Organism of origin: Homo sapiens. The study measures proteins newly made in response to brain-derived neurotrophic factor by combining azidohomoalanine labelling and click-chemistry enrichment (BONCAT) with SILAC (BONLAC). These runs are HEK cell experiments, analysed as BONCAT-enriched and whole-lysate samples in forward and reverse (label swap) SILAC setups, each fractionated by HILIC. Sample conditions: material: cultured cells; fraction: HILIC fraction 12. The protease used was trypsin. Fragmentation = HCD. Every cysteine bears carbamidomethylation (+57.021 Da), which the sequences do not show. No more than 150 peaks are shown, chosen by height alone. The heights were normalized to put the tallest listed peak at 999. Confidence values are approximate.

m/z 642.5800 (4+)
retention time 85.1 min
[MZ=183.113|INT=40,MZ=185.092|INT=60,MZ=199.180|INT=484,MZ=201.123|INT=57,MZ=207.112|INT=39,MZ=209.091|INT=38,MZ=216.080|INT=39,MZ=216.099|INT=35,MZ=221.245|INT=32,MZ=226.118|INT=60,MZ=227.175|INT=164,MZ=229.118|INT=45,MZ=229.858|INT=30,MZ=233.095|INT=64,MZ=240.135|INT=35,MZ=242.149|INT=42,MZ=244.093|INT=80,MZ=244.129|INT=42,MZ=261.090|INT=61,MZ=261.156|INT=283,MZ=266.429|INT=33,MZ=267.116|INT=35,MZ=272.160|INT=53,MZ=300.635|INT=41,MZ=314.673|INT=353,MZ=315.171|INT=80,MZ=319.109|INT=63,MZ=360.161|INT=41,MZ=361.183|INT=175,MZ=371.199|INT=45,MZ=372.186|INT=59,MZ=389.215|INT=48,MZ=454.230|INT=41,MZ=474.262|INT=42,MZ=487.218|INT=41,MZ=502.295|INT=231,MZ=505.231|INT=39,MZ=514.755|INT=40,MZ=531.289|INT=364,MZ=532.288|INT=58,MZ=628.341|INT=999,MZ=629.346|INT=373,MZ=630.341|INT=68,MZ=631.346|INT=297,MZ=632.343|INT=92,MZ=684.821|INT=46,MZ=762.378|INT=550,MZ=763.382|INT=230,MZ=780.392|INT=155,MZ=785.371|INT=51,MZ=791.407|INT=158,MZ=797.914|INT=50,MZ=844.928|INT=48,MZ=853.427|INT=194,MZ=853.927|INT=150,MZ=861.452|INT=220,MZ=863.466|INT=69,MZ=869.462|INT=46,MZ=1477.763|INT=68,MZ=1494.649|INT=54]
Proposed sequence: LLDQGEDLRHGLETQVMELQNK with an M+1 precursor (prob. 0.90)
Chemical formula: C108H180N32O38S | Theoretical neutral mass: 2565.2857 Da | Explained intensity: 48% | From protein: Cingulin (CGN, Q9P2M7) | Residues: 430-451 | Order not shown by the fragments: D3-Q15, N21-K22
Ion assignments:
a2 199.180
LD-CO internal 201.123
DQ-CO internal 216.099
b2 227.175
LD internal 229.118
ME-CO internal 233.095
LQ internal 242.149
DQ internal 244.093
y2-NH3 244.129
ME internal 261.090
y2 261.156
VME internal 360.161
y3-NH3 372.186
y3 389.215
y4 502.295
y5 631.346
y6 762.378
y6 M+1 763.382
b14-H2O^2 780.392
b15-NH3^2 844.928
b15^2 853.427
b15^2 M+1 853.927
y7 861.452